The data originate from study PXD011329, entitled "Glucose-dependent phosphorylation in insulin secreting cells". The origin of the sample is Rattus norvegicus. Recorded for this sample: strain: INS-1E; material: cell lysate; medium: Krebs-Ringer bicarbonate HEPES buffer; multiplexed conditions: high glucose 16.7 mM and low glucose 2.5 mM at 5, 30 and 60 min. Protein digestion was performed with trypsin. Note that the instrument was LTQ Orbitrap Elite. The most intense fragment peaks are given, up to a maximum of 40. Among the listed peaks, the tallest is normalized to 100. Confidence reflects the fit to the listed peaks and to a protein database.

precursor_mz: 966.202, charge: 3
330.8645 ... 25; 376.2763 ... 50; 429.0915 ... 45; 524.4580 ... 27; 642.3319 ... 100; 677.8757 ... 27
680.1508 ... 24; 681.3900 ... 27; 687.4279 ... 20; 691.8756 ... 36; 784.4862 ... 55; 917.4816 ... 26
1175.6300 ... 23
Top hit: [TMT6plex]-FHGILDQGEGVLIIFDEPPVDK[TMT6plex] (0.90)
Mods: a TMT 6/10/11-plex tag on the N-terminus and a TMT 6/10/11-plex tag on K22
Molecular formula: C129[13C]8H212N28[15N]2O38
Theoretical neutral mass: 2895.5788 Da
Share of listed intensity explained: 59%
Bonds covered: 6 of 21
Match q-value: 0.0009
Measured neutral mass: 2895.584 Da
Annotated peaks:
376.2763  y1
642.3319  b10^2+
687.4279  y4
691.8756  b11^2+
784.4862  y5
1175.6300  y8